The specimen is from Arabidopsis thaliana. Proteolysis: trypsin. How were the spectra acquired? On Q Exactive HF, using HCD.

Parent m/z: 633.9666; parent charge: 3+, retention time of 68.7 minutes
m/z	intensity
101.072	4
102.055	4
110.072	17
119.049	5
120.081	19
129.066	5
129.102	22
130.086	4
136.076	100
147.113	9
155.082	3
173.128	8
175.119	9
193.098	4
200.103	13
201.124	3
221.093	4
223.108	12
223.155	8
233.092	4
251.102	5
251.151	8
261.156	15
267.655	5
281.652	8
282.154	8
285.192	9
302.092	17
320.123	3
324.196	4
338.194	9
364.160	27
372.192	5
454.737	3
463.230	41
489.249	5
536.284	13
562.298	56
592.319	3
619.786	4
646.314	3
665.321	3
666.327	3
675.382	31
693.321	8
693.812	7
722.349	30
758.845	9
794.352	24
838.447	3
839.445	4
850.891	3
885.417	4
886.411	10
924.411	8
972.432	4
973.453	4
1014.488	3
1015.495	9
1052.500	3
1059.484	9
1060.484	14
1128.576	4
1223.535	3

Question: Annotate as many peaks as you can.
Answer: 101.072 a_2, 102.055 E immonium, 120.081 F immonium, 129.066 b_2, 136.076 Y immonium, 175.119 y_1, 200.103 b_3, 619.786 y_10^2+, 646.314 y_5, 693.321 y_11^2+, 758.845 y_12^2+, 794.352 y_13^2+, 886.411 y_15^2+, 924.411 y_7, 1052.500 y_8

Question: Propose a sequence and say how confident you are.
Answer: AGAIAMFGEKYDENEVR (prob. 99%)

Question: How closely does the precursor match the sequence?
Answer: Calculation gives m/z 633.9684, hence an error of -2.8 ppm.

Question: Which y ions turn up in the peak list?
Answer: y1, y5, y7, y8, y10, y11, y12, y13 and y15.

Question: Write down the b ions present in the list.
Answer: b2 and b3.